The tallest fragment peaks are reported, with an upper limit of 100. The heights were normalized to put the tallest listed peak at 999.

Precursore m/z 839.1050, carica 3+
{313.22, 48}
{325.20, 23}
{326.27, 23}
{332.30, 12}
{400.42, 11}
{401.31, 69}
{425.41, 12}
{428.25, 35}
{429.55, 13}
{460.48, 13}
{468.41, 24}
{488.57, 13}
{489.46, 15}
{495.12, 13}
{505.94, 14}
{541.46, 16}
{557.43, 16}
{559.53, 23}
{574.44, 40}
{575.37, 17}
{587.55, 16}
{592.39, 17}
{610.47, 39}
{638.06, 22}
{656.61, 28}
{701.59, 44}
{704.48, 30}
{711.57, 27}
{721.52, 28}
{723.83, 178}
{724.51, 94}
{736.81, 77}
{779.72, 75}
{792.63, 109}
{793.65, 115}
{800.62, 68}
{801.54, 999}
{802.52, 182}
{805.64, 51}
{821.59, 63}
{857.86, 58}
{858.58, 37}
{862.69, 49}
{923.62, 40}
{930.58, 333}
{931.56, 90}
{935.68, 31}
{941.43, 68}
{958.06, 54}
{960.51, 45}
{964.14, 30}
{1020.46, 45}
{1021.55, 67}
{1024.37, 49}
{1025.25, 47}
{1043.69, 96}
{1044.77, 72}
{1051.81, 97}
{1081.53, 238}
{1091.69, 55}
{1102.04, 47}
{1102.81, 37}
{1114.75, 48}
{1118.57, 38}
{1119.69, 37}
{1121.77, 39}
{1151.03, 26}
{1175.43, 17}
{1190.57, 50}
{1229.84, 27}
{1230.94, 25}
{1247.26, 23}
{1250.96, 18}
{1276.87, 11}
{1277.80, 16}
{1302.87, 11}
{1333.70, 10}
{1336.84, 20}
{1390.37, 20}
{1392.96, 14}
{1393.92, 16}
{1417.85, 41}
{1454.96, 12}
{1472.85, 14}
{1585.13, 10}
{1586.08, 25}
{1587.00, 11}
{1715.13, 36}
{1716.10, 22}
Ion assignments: y2+ (313.22), y6++ (401.31), y3+ (428.25), b4+ (468.41), b12++ (701.59), y5+ (704.48), y12-H2O++ or y12-NH3++ (723.83), b7+ (792.63), b14++ (793.65), y6+ (801.54), y6+ 13C (802.52), y14++ (862.69), y7+ (930.58), y7+ 13C (931.56), y8+ (1043.69), y18++ (1081.53), y9+ (1114.75), y10+ (1229.84), y10+ 13C (1230.94), b13+ (1472.85), b14+ (1586.08), b14+ 13C (1587.00), b15+ (1715.13), b15+ 13C (1716.10)
Assignment: AFK(+8)LPNLPYAYDALEPYIDQR(+10), 99%
Modifications: a heavy SILAC label on K3 and a heavy SILAC label on R21
Monoisotopic mass: 2514.2914 Da
Precursor error: +0.7 ppm
Bonds covered: 11 of 20
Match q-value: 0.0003
Protein match: Superoxide dismutase [Mn/Fe] 2 (sodM, P66830)
Taxon: Staphylococcus aureus

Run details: Organism of origin: Staphylococcus aureus subsp. aureus str. Newman. Recorded for this sample: strain: Newman; material: cells; medium: chemically defined medium without methionine; treatment: methionine addition after methionine deprivation; dose: 10 mM methionine. The digestion used trypsin. MS2 resolution: low (0.5 m/z tolerance).